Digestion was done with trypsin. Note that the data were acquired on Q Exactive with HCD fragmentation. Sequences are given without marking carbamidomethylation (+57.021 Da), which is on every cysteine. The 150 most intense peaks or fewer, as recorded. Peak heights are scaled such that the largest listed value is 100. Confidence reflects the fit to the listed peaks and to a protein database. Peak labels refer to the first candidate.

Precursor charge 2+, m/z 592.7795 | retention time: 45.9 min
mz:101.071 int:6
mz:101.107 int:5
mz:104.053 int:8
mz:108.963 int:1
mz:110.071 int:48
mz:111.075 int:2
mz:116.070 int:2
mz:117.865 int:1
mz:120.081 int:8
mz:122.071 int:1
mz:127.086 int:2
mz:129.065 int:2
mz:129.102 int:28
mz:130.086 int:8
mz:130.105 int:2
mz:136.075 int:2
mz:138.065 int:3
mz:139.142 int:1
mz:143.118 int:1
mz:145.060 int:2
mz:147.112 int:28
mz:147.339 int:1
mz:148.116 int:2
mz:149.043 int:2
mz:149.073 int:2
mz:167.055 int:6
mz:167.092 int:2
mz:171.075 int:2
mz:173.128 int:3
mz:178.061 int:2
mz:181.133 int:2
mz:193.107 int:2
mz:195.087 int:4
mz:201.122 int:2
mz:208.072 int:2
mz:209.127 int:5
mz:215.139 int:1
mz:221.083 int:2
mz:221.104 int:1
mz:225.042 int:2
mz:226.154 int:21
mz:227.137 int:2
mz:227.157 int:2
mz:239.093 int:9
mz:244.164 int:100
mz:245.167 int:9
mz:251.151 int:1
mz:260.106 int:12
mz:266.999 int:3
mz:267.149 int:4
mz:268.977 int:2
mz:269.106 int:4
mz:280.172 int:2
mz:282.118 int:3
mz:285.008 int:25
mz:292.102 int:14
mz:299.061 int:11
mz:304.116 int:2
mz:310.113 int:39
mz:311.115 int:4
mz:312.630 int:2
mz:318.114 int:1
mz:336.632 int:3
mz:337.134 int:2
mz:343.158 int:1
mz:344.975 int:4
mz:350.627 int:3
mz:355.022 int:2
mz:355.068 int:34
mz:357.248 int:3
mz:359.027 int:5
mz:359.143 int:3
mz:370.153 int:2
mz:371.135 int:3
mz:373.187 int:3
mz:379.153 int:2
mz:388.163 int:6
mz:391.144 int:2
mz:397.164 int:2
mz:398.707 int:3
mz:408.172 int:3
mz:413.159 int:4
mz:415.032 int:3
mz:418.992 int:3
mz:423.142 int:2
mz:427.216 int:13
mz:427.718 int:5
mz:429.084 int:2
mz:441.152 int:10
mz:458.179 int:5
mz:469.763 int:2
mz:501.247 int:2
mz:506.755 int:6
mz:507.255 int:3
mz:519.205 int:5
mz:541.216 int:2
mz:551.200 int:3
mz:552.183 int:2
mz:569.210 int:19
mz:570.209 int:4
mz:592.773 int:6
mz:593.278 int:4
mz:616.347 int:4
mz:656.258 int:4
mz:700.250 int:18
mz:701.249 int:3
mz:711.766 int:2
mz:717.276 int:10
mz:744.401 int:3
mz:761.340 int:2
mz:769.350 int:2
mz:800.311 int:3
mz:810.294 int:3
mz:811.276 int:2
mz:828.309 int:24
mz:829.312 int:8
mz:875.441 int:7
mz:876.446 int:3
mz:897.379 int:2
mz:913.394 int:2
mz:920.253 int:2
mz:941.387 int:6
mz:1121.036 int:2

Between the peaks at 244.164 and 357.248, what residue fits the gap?
The gap is 113.084, which matches leucine or isoleucine (L/I), residue mass 113.084.

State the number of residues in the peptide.
10 residues long.

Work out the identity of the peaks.
| m/z | ion |
|---|---|
| 244.164 | y2 |
| 110.071 | H immonium |
| 310.113 | b3 |
| 147.112 | y1 |
| 129.102 | y1-18 |
| 828.309 | b7 |
| 226.154 | y2-18 |
| 569.210 | b5 |
| 700.250 | b6 |
| 292.102 | b3-18 |
| 260.106 | int(MQ) |
| 441.152 | b4 |
| 245.167 | y2+i |
| 829.312 | b7+i |
| 130.086 | y1-17 |
| 104.053 | M immonium |
| 875.441 | y7 |
| 388.163 | int(QMQ) |
| 506.755 | y8^2 |
| 101.071 | Q immonium |
| 941.387 | b8 |
| 101.107 | K immonium |
| 519.205 | int(MQMQ) |
| 413.159 | a4 |
| 269.106 | int(HM) |
| 311.115 | b3+i |
| 570.209 | b5+i |
| 195.087 | int(GH) |
| 616.347 | y5 |
| 350.627 | b6^2 |
| 701.249 | b6+i |
| 744.401 | y6 |
| 507.255 | y8^2+i |
| 810.294 | b7-18 |
| 282.118 | a3 |
| 800.311 | a7 |
| 357.248 | y3 |
| 373.187 | int(MQI) |
| 551.200 | b5-18 |
| 876.446 | y7+i |
| 227.137 | y2-17 |
| 552.183 | b5-17 |
| 397.164 | int(HMQ) |
| 913.394 | a8 |
| 391.144 | int(MQM) |
| 501.247 | int(QMQI) |
| 111.075 | H immonium+i |
| 145.060 | a2 |
| 148.116 | y1+i |
| 811.276 | b7-17 |
| 423.142 | b4-18 |
| 227.157 | y2-18+i |
| 130.105 | y1-18+i |
| 167.092 | int(GH-28) |
| 541.216 | a5 |

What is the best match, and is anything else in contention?
DGHMQMQIPK
Confidence: firm, 99%

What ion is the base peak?
m/z 244.164, ion y2, the last 2 residues (PK), charge 1+.

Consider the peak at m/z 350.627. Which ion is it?
The annotation at m/z 350.627 is b6^2, which stands for the first 6 residues (DGHMQM), charge 2+.

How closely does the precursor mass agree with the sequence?
Calc. m/z 592.7812, error -2.8 ppm.

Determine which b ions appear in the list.
b3, b4, b5, b6, b7 and b8.